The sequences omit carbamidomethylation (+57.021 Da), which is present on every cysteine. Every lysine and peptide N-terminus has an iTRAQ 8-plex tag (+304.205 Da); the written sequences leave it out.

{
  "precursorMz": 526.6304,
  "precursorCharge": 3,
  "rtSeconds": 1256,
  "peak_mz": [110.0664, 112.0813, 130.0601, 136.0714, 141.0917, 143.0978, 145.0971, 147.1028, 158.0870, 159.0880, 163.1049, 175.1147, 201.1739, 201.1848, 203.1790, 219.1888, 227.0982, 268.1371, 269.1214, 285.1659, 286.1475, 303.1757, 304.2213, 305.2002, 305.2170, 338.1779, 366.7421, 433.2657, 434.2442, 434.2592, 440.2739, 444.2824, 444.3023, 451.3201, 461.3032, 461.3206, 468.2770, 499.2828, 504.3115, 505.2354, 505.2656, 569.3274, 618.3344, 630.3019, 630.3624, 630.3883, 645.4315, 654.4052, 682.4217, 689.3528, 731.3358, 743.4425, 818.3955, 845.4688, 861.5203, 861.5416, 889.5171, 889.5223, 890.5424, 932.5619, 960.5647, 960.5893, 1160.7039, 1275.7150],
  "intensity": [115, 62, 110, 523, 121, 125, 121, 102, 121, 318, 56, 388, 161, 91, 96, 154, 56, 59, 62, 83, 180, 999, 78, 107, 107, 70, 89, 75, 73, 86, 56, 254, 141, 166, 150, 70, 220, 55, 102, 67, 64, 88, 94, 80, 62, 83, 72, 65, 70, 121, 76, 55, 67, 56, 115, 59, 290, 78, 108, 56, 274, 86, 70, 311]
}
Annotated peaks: y(2)+ = 303.1757; y(4)+ = 505.2354; y(6)+ = 689.3528; y(7)+ = 818.3955; b(1)+ = 461.3206; b(4)+ = 889.5223; b(5)+ = 960.5647; b(8)+ = 1275.7150; y(2)-H2O+ = 285.1659; y(2)-NH3+ = 286.1475; b(2)-NH3+ = 630.3624; b(3)-NH3+ = 743.4425; a(4)+ = 861.5203; a(5)+ = 932.5619
Peptide: RWIEALSDQR
Est. probability: 0.99
Modifications: only the fixed ones
Elemental formula: C62[13C]7H112N21[15N]O20
Theoretical neutral mass: 1576.8628 Da
Precursor error: +4.1 ppm
Share of listed intensity explained: 30%
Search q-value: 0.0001
Protein match: Catalase (Ahy_A08g037744, A0A445BRP0)
Neutral mass: 1576.869 Da
Order not fixed by the main ion series: W2-I3, S7-D8, Q9-R10

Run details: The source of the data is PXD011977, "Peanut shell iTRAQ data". Species: Arachis hypogaea. Experimental condition: run type: fraction series; material: shell; extract: high-pH reversed-phase peptide fraction; itraq channels: mixed treatment conditions. Digest: trypsin. The experiment used TripleTOF 5600 as its mass spectrometer.